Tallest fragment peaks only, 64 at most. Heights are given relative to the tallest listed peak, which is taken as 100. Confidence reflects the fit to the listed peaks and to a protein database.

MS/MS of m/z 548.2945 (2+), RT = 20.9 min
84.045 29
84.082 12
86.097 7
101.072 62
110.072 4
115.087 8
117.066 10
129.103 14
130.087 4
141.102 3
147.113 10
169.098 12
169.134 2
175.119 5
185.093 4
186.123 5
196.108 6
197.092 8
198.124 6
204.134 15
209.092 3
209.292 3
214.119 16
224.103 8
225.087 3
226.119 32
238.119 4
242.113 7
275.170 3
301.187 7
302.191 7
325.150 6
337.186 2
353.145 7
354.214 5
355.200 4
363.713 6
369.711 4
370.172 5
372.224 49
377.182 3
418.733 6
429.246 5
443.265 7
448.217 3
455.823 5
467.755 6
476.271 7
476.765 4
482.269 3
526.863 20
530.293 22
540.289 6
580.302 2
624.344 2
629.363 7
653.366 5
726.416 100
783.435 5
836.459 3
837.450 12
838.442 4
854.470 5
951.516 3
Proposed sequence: (cam)-SPQPVSAPAGK 0.85
PTMs: carbamidomethylation on the N-terminus
Elemental formula: C47H78N14O16
Precursor error: +2.2 ppm
Intensity explained: 77%
Bond coverage: 10 of 10
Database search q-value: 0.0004
Fragment matches:
y8	726.416
Imm-Q	101.072
y4	372.224
internal-PQ	226.119
Imm-Q-NH3	84.045
y6	530.293
a2	214.119
y2	204.134
y1-H2O	129.103
y9-NH3	837.450
internal-AP	169.098
Imm-K-NH3	84.082
a1	117.066
y1	147.113
b2-H2O	224.103
b2	242.113
y5	443.265
y10++	476.271
b3-NH3	353.145
y7	629.363
internal-PQ-CO	198.124
y8++	363.713
y9-H2O++	418.733
y10-NH3++	467.755
y2-H2O	186.123
b3	370.172
y4-H2O	354.214
y9	854.470
y1-NH3	130.087
y4-NH3	355.200
y3	275.170
y9-H2O	836.459
y10	951.516
internal-AP-CO	141.102

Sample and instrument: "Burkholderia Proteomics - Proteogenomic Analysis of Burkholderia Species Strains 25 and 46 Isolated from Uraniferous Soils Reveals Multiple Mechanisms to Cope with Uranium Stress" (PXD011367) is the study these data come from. Sample organism: Burkholderia sp. H5.7(2011). The sample: strain: SRS-46; genome: SAMN08567954; material: cells; treatment: uranyl nitrate; dose: 1000 µM uranium; time: 1 day; medium: 4 M medium with 0.04% yeast extract. Proteolytic enzyme: trypsin. Analysis was carried out on Q Exactive.